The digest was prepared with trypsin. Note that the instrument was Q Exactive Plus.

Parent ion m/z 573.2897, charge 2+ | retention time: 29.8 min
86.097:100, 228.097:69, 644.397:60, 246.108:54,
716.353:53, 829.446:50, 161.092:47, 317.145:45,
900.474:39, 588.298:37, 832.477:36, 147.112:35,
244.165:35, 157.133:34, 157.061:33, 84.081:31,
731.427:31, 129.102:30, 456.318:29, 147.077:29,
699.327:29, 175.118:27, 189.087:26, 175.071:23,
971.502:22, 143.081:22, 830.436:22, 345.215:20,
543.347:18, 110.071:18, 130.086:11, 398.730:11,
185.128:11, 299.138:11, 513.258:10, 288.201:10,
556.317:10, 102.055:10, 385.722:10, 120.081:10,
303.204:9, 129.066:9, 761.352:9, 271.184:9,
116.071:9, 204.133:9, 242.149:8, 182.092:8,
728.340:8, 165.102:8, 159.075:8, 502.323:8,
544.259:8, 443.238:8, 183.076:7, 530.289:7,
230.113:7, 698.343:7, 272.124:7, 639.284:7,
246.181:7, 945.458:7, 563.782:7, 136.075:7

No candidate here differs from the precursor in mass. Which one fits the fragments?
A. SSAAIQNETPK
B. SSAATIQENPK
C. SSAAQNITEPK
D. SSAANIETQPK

(A)
The number of matched b and y ions is 11 for A, 8 for B, 8 for C and 8 for D.

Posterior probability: 0.90
Peak annotations:
imm K-NH3	84.08
imm L/I	86.10
imm E	102.06
y1-H2O	129.10
y1-NH3	130.09
int AA	143.08
a2	147.08
y1	147.11
b2-H2O	157.06
int AI-CO	157.13
int SA	159.08
b2	175.07
int AI	185.13
b3-H2O	228.10
int SAA	230.11
int IQ	242.15
y2	244.17
b3	246.11
b4-H2O	299.14
b4	317.15
y3	345.22
y5	588.30
y6-H2O	698.34
y6-NH3	699.33
y6	716.35
y7	829.45
y8	900.47
y9	971.50